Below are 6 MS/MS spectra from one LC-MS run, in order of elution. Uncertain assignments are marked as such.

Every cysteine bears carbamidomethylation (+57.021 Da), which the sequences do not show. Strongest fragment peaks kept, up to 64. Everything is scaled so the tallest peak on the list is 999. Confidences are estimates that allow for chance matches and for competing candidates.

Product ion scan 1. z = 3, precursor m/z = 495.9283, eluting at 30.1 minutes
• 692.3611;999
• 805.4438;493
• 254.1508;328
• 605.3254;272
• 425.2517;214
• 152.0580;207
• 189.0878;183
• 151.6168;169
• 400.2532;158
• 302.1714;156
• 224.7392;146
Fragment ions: 605.3254 is y(5) | 692.3611 is y(6) | 805.4438 is y(7)
Assignment: VFPHAEISQSDKK
ID confidence: 0.90

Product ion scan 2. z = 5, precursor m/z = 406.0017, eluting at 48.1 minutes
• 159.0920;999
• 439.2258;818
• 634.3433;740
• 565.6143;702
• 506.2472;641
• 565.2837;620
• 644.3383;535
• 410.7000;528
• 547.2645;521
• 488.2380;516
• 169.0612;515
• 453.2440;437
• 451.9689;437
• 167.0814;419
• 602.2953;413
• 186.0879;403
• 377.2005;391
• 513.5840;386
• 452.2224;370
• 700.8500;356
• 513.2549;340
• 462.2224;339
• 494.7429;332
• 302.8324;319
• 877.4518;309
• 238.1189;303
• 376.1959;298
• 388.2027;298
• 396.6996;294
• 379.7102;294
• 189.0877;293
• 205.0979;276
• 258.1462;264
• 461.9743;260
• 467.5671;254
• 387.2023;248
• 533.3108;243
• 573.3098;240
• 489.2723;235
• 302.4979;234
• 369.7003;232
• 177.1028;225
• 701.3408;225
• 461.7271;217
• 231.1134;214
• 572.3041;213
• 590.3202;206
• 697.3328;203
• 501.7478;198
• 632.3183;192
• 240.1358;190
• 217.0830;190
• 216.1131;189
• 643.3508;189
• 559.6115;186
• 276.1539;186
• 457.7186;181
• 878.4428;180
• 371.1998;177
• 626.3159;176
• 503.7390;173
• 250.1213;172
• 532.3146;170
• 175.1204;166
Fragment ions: 159.0920 is Imm-W | 177.1028 is a(2) | 186.0879 is int. GQ | 189.0877 is int. SE-CO | 205.0979 is b(2) | 217.0830 is int. SE | 258.1462 is y(2)-H2O | 276.1539 is y(2) | 377.2005 is y(3) | 410.7000 is b(8)++ | 439.2258 is y(7)++ | 467.5671 is y(12)+++ | 488.2380 is y(4)-H2O | 494.7429 is y(8)-H2O++ | 501.7478 is b(10)-H2O++ | 506.2472 is y(4) | 513.2549 is y(13)+++ | 547.2645 is y(9)++ | 565.2837 is y(15)+++ | 565.6143 is y(15)+++ 13C | 626.3159 is b(6) | 632.3183 is y(11)++ | 634.3433 is y(5) | 700.8500 is y(12)++ | 877.4518 is y(7)
Assignment: FGQGVHHGLSEGWKETEK
ID confidence: 0.99

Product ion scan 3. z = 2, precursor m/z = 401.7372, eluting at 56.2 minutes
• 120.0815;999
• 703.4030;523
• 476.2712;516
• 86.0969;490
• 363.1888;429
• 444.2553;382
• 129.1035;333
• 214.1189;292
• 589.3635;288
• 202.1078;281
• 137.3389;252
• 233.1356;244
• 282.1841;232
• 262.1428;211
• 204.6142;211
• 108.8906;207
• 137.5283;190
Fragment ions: 86.0969 is Imm-L/I | 129.1035 is y(1)-H2O | 214.1189 is b(2) | 262.1428 is y(2) | 363.1888 is y(3) | 476.2712 is y(4) | 589.3635 is y(5) | 703.4030 is y(6)
Assignment: VNILTDK
ID confidence: 0.99

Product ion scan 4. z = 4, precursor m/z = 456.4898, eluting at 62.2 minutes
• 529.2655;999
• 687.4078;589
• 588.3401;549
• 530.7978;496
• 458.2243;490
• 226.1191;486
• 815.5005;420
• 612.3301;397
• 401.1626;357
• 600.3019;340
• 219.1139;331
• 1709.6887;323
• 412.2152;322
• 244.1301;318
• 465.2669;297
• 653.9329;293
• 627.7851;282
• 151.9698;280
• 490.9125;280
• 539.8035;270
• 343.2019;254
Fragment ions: 226.1191 is b(2)-H2O | 244.1301 is b(2) | 343.2019 is b(3) | 458.2243 is b(4) | 529.2655 is b(5) | 530.7978 is y(9)++ | 588.3401 is y(5) | 600.3019 is b(6) | 612.3301 is y(10)++ | 687.4078 is y(6) | 815.5005 is y(7)
Assignment: KDVDAAYMNKVELQAK
ID confidence: 0.98

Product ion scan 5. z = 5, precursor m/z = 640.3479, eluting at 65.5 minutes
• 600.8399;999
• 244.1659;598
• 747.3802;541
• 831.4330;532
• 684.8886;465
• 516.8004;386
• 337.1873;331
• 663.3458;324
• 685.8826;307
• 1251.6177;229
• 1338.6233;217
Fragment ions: 244.1659 is y(2) | 337.1873 is int. PAPA | 516.8004 is b(11)++ | 600.8399 is b(13)++ | 663.3458 is y(12)++ | 684.8886 is b(15)++ | 747.3802 is y(14)++ | 831.4330 is y(16)++
Assignment: KEAAKPAPAPAPAPAPAPAPAPEAPKEPAFDPK
ID confidence: 0.60
Not ruled out: none of these - 0.40

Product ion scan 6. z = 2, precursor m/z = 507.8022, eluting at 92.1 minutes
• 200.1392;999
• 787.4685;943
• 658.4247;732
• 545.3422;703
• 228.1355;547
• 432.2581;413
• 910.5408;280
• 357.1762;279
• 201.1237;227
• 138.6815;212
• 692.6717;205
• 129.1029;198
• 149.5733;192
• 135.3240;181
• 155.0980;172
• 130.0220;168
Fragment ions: 200.1392 is a(2) | 201.1237 is int. LS | 228.1355 is b(2) | 357.1762 is b(3) | 432.2581 is y(4) | 545.3422 is y(5) | 658.4247 is y(6) | 787.4685 is y(7)
Assignment: NLELLSVAR
ID confidence: 0.85
Not ruled out: none of these - 0.15

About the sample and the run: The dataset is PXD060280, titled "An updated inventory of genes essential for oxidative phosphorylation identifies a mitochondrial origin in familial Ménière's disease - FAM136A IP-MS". The biological source of the sample is Homo sapiens. The peptides come from proteins digested with trypsin. Fragment spectra were generated by HCD and measured on Orbitrap Exploris 480.